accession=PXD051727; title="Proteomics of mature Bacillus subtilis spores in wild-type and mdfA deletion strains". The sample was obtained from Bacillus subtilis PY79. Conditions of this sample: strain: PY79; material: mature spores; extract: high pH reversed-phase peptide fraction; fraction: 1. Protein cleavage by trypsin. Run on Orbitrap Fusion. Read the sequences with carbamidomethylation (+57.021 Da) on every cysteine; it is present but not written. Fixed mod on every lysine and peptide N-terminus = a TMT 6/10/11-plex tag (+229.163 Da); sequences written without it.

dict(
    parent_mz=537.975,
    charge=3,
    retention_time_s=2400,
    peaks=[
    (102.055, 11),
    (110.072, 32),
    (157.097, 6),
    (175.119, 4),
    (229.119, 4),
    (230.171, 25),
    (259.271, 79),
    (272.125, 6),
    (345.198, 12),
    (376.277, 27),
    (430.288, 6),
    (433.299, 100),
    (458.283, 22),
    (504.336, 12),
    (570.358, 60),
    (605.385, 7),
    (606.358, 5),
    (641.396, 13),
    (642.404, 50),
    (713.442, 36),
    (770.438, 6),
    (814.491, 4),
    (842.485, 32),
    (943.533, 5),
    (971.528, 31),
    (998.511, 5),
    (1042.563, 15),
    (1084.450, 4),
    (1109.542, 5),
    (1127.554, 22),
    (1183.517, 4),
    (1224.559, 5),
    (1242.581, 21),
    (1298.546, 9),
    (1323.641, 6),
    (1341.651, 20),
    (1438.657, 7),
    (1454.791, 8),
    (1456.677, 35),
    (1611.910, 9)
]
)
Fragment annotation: {"y1 +K": 376.277, "y2 +G": 433.299, "y3 +H": 570.358, "y4 +A": 641.396, "y5 +E": 770.438, "b1 +D": 345.198, "b2 +I": 458.283, "b4 +IA": 642.404, "b5 +A": 713.442, "b6 +E": 842.485, "b7 +E": 971.528, "b8 +A": 1042.563, "a2": 430.288, "a6": 814.491, "a7": 943.533, "precursor": 1611.910, "int AAE": 272.125, "immonium E": 102.055, "immonium H": 110.072, "cleaved tag": 230.171}
Sequence: DIIAAEEAHGK
Conf.: 99%
Theoretical neutral mass: 1610.9034 Da
Protein: Uncharacterized protein YoyE (yoyE, C0H432)
Neutral mass: 1610.903 Da
Residues the ladder does not order: I3-A4